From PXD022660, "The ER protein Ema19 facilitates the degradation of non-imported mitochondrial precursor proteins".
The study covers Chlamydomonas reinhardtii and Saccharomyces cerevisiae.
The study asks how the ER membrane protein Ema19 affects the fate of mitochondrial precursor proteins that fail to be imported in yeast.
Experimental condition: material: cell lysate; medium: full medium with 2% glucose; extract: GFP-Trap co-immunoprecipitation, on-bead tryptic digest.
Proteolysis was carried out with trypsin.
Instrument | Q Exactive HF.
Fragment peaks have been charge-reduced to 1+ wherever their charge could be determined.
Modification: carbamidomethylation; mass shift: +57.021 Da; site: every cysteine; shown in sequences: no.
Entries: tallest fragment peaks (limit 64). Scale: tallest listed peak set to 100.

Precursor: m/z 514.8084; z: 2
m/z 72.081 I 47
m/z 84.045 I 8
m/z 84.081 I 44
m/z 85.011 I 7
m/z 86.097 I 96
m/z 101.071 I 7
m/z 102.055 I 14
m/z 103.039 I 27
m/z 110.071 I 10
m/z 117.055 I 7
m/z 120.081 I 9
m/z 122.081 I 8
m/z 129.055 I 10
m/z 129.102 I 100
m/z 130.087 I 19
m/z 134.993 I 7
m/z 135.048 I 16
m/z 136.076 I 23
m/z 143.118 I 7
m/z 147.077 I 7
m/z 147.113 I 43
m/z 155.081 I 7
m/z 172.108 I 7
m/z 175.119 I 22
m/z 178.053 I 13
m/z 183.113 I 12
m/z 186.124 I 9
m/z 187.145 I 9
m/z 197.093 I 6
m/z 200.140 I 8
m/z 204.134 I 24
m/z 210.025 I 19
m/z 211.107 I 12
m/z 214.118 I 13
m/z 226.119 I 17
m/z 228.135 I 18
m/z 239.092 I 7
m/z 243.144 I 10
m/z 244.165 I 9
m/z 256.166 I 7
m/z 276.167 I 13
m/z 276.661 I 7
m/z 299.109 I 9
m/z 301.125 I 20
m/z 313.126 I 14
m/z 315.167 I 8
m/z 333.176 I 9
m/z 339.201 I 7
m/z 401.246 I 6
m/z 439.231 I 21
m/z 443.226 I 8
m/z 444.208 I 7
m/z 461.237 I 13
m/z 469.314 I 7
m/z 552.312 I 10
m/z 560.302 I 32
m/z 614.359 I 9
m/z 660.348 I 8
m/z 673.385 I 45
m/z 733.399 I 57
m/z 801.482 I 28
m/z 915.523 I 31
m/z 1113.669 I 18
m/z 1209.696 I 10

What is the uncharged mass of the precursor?
1027.602 Da = 2 × (m/z − 1.00728).

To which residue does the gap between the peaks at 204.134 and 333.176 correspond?
Gap of 129.042 observed, consistent with residue mass 129.043 for glutamate (E).

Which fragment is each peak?
y1-H2O at 129.102, Imm-L/I at 86.097, Imm-V at 72.081, y6 at 673.385, Imm-K-NH3 at 84.081, y1 at 147.113, y5 at 560.302, y8 at 915.523, y7 at 801.482, y2 at 204.134, y1-NH3 at 130.087, b2 at 228.135, Imm-E at 102.055, y4 at 461.237, b2-NH3 at 211.107, int NK at 243.144, y2-H2O at 186.124, y3 at 333.176, y3-H2O at 315.167, Imm-E-H2O at 84.045, a2 at 200.140, y4-H2O at 443.226, b4 at 469.314, y4-NH3 at 444.208, b3-NH3 at 339.201, Imm-Q at 101.071, y7++ at 401.246

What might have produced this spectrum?
INKLVQEGK
Match probability: 0.99

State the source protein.
Clustered mitochondria protein 1 (CLU1, Q03690, Saccharomyces cerevisiae), residues 764 to 772.

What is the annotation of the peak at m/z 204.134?
The peak at m/z 204.134 belongs to y2, i.e. the last 2 residues (GK), charge 1+.

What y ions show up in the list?
y1, y2, y3, y4, y5, y6, y7 and y8.

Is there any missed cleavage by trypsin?
Cleavage was missed after K3, for a total of 1.